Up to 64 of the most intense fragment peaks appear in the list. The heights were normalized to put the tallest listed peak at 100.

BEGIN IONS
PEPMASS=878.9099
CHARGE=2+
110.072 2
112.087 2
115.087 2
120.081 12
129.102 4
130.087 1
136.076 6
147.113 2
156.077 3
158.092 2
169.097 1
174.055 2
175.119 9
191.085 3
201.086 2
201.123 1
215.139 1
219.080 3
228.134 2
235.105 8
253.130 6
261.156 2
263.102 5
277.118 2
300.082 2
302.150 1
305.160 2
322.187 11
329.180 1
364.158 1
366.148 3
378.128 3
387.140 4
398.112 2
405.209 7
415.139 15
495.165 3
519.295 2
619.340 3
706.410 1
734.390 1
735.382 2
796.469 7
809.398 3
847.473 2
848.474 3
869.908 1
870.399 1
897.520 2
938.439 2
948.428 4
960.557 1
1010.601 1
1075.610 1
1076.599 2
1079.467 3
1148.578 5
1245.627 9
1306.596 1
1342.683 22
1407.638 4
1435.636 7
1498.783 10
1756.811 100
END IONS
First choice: C[Pyro-carbamidomethyl]DRPPPLEMLNEFR
How sure: likely
Alternative assignments: none
Annotation: 175.119 = y1, 322.187 = y2, 809.398 = y6, 938.439 = y7, 1148.578 = y9, 1245.627 = y10, 1342.683 = y11, 1498.783 = y12, 415.139 = b3, 948.428 = b8, 1079.467 = b9, 1306.596 = b11, 1435.636 = b12, 158.092 = y1-NH3, 305.160 = y2-NH3, 398.112 = b3-NH3, 495.165 = b4-NH3, 1407.638 = a12, 869.908 = precursor-H2O²⁺, 870.399 = precursor-NH3²⁺, 1756.811 = precursor, 112.087 = immonium R-NH3, 120.081 = immonium F

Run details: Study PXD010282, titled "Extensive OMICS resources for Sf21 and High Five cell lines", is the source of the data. Species listed for the study: Spodoptera frugiperda and Trichoplusia ni. Sample details: strain: Sf21; material: cells; extract: tryptic peptides, high pH reversed-phase prefractionated; method: MaxQuant Andromeda peak list, HCD FTMS. Enzymatic digestion was performed using trypsin. Peaks come from MaxQuant's processed lists, in which most multiply charged fragments are given as 1+.